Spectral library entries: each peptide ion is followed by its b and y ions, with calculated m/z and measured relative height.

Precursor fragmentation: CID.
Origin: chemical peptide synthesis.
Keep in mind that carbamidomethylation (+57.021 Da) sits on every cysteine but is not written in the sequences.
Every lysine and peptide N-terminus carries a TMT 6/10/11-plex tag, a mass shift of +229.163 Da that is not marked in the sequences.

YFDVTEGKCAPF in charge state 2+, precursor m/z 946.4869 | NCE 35
393.234(8) b1
540.302(9) b2
655.329(63) b3
699.887(11) b8²⁺
754.397(12) b4
779.902(51) b9²⁺
815.421(100) b10²⁺
851.465(2) y5
855.445(7) b5
863.947(7) b11²⁺
908.486(21) y6
984.488(16) b6
1037.529(7) y7
1041.509(2) b7
1138.576(17) y8
1237.645(42) y9
1352.672(9) y10
1398.767(3) b8
1499.740(10) y11
1629.835(3) b10

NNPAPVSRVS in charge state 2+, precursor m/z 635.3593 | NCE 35
344.213(19) b1
361.219(2) y3
448.251(4) y4
458.256(36) b2
533.304(100) b8²⁺
547.320(2) y5
555.309(6) b3
582.838(33) b9²⁺
626.346(70) b4
644.373(13) y6
715.410(4) y7
812.462(49) y8
822.467(15) b6
909.499(9) b7
926.505(17) y9

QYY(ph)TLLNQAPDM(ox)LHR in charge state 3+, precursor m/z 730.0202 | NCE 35
213.135(6) y3²⁺
286.652(4) y4²⁺
312.178(8) y2
344.166(4) y5²⁺
358.229(8) b1
392.692(10) y6²⁺
425.262(25) y3
428.211(10) y7²⁺
492.240(4) y8²⁺
521.292(13) b2
549.261(17) y9²⁺
572.297(12) y4
605.803(15) y10²⁺
662.346(4) y11²⁺
687.324(27) y5
712.869(44) y12²⁺
764.322(8) b3
784.377(100) y6
834.384(6) y13²⁺
855.414(29) y7
865.369(21) b4
915.916(8) y14²⁺
978.453(44) b5
983.473(10) y8
1007.471(19) b14²⁺
1091.538(40) b6
1097.516(8) y9
1205.581(12) b7
1333.639(6) b8
1404.676(8) b9

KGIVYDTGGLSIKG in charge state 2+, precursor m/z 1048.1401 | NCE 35
433.297(15) y2
546.381(8) y3
587.428(19) b1
618.374(1) b7²⁺
633.413(14) y4
644.450(10) b2
675.395(4) b9²⁺
731.937(7) b10²⁺
746.497(4) y5
757.534(22) b3
775.453(3) b11²⁺
803.519(6) y6
831.995(2) b12²⁺
856.602(23) b4
860.540(17) y7
961.588(93) y8
1010.624(65) b13²⁺
1019.665(17) b5
1076.615(11) y9
1134.692(100) b6
1235.740(5) b7
1239.678(16) y10
1292.761(4) b8
1338.747(14) y11
1349.783(5) b9
1451.831(3) y12
1462.867(11) b10
1508.852(21) y13
1549.899(5) b11
1662.983(9) b12

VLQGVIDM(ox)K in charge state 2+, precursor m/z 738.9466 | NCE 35
329.239(25) b1
442.323(25) b2
523.311(75) y2
570.381(25) b3
726.471(12) b5
839.555(12) b6
907.512(25) y6
954.582(100) b7
1148.655(12) y8

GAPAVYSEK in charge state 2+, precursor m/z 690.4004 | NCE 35
287.192(19) b1
358.229(36) b2
376.276(24) y1
455.282(2) b3
505.318(8) y2
511.790(2) y7²⁺
526.319(16) b4
592.350(21) y3
625.387(24) b5
755.414(34) y4
788.450(13) b6
854.482(13) y5
875.482(7) b7
925.519(5) y6
1004.525(23) b8
1022.572(100) y7
1093.609(7) y8

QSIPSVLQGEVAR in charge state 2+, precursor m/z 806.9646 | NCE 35
330.177(6) y6²⁺
345.224(4) y3
358.229(18) b1
445.261(37) b2
531.289(18) y5
558.345(42) b3
659.347(3) y6
772.431(8) y7
841.498(8) b6
871.500(2) y8
954.582(7) b7
958.532(4) y9
1055.584(100) y10
1082.641(4) b8
1139.662(1) b9
1168.668(8) y11
1255.700(19) y12
1268.705(5) b10
1367.773(3) b11
1438.810(4) b12

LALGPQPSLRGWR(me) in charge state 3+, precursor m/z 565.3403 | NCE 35
188.111(2) y2²⁺
189.135(9) y1
294.672(1) y4²⁺
343.254(17) b1
351.214(2) y5²⁺
375.214(2) y2
414.291(27) b2
432.235(13) y3
443.256(11) y7²⁺
507.286(2) y8²⁺
527.375(35) b3
555.812(11) y9²⁺
584.397(100) b4
588.336(2) y4
631.893(14) b10²⁺
640.865(32) y11²⁺
660.404(7) b11²⁺
676.383(71) y12²⁺
681.450(2) b5
701.421(2) y5
753.443(36) b12²⁺
788.453(2) y6
809.508(22) b6
885.505(6) y7
993.593(1) b8